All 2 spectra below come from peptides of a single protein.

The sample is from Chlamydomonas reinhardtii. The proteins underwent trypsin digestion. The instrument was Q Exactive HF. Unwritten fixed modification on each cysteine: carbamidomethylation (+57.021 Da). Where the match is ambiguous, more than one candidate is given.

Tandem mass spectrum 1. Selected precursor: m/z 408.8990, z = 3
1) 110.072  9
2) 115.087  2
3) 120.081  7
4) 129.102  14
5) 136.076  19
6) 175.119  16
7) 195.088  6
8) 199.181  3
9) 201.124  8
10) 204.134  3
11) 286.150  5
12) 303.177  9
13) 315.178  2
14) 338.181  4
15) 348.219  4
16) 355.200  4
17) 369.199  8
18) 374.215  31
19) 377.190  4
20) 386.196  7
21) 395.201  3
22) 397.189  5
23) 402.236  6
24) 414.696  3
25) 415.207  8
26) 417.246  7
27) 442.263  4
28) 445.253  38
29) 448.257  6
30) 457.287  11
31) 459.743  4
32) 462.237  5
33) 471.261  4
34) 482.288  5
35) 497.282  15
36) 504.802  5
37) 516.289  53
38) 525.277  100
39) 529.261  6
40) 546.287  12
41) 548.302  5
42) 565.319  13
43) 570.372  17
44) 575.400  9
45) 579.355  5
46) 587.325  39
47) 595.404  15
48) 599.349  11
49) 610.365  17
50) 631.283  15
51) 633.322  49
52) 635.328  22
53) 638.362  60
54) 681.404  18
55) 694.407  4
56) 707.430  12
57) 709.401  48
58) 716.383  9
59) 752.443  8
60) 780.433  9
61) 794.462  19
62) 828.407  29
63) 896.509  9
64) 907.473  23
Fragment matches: {"175.119": "y1", "303.177": "y3", "374.215": "y4", "445.253": "y5", "516.289": "y6", "587.325": "y7", "525.277": "b5", "638.362": "b6", "709.401": "b7", "355.200": "b7 2+", "780.433": "b8", "497.282": "b11 2+", "286.150": "y3-NH3", "610.365": "a6", "681.404": "a7", "752.443": "a8"}
Best candidate: RAPEALAAAAAGR
Conf.: firm
Further peaks fit a co-eluting peptide: VLLTSHLGRPK, 3+, precursor 407.59. Ions: y4 457.287, y5 570.372, y6 707.430, y7 794.462

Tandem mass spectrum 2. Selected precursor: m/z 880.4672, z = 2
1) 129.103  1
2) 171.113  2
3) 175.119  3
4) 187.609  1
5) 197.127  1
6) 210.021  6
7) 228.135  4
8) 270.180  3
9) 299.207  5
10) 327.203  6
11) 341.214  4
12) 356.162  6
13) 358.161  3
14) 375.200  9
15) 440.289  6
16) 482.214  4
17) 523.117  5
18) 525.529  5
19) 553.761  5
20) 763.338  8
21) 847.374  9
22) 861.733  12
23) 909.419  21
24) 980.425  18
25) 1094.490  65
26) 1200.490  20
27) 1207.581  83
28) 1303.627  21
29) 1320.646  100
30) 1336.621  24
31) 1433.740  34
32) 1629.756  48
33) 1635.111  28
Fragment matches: {"175.119": "y1", "375.200": "y3", "909.419": "y7", "1094.490": "y9", "1207.581": "y10", "1320.646": "y11", "1433.740": "y12", "171.113": "b2", "228.135": "b3", "327.203": "b4", "440.289": "b5", "763.338": "y6-H2O", "482.214": "y8-NH3 2+", "1303.627": "y11-NH3", "299.207": "a4", "270.180": "int(GVI)"}
Best candidate: AVGVILINAQQYDAER
Conf.: firm

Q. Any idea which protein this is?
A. GYF domain-containing protein (CHLRE_09g396326v5, A0A2K3DEK7).

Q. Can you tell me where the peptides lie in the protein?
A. AVGVILINAQQYDAER (601-616), RAPEALAAAAAGR (617-629).

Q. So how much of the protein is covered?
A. 29 of 1173 amino acid residues (2%).